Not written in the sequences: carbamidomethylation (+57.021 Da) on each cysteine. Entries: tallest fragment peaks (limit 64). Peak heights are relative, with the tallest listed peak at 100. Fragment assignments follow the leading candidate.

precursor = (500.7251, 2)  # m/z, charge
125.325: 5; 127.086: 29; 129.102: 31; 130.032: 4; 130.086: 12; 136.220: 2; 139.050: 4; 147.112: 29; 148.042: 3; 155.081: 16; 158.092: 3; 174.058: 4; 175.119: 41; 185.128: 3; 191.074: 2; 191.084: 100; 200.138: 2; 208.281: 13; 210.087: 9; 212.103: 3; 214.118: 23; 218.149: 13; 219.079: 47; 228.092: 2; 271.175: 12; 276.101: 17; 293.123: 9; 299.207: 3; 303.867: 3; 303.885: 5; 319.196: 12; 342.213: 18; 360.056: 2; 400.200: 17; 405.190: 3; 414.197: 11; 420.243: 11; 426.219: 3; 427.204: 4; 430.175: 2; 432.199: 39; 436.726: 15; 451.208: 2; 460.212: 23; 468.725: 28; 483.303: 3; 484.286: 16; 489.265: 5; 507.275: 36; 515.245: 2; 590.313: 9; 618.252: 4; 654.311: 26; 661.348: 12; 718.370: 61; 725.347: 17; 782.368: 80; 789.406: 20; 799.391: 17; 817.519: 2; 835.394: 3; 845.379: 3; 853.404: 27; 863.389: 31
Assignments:
  147.11 y1 +K
  218.15 y2 +A
  319.20 y3 +T
  420.24 y4 +T
  507.28 y5 +S
  654.31 y6 +M(ox)
  725.35 y7 +A
  782.37 y8 +G
  853.40 y9 +A
  427.20 y9(2+)
  219.08 b2 +M(ox)A
  276.10 b3 +G
  129.10 y1-18
  130.09 y1-17
  200.14 y2-18
  489.27 y5-18
  590.31 y6-64
  661.35 y7-64
  718.37 y8-64
  789.41 y9-64
  835.39 y9-18
  155.08 b2-64
  212.10 b3-64
  430.18 b5-64
  618.25 b7-64
  191.08 a2
  468.73 parent-64(2+)
Sequences that fit: {"M(ox)AGAM(ox)STTAK": "almost certain, 99%"}
Mods: oxidation on M1 and oxidation on M5; Calculated monoisotopic mass: 999.4365 Da; Intensity explained: 62%; Bonds covered: 9 of 9; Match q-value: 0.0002; Source protein: Charged multivesicular body protein 2b (CHMP2B, Q9UQN3); Position in protein: 98-107; Species: Homo sapiens; Observed mass: 999.436 Da; Order taken from the database: none

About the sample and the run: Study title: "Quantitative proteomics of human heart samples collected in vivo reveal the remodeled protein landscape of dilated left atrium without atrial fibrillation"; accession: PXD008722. The biological source of the sample is Homo sapiens. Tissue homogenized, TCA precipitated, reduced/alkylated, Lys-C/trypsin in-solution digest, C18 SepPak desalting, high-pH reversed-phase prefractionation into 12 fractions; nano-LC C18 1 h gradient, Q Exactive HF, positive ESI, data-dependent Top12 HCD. Sample details: material: right atrium biopsy; clinical group: mitral valve regurgitation; fraction: 12. The digest was prepared with trypsin. Precursor fragmentation: HCD.